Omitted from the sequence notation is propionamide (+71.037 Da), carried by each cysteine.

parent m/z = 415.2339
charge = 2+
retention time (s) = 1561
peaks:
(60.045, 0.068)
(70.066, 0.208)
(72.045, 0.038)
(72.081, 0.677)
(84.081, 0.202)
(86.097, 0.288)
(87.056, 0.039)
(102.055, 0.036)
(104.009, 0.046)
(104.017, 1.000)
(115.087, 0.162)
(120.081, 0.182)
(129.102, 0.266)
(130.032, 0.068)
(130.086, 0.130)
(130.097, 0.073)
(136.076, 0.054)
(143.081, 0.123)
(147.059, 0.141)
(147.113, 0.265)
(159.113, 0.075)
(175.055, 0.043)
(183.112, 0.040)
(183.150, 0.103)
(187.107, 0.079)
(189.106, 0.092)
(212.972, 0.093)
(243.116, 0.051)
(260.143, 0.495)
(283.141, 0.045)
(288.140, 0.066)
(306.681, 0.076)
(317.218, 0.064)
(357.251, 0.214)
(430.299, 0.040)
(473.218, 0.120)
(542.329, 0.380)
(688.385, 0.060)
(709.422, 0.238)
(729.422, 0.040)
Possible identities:
  CIANPIK (80%)
Precursor neutral mass: 828.453 Da
Assigned peaks:
- 70.066: immonium P
- 84.081: immonium K-NH3
- 86.097: immonium L/I
- 87.056: immonium N
- 129.102: y1-H2O
- 130.086: y1-NH3
- 147.059: a1
- 147.113: y1
- 260.143: a2
- 283.141: int. ANP
- 288.140: b2
- 357.251: y3
- 473.218: b4
- 542.329: y5

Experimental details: This sample is of Bos taurus origin. The sample: strain: German Holstein; material: kidney cortex and medulla; medium: total mixed ration, 15% crude protein. Digested with trypsin. The spectra were recorded on Q Exactive HF.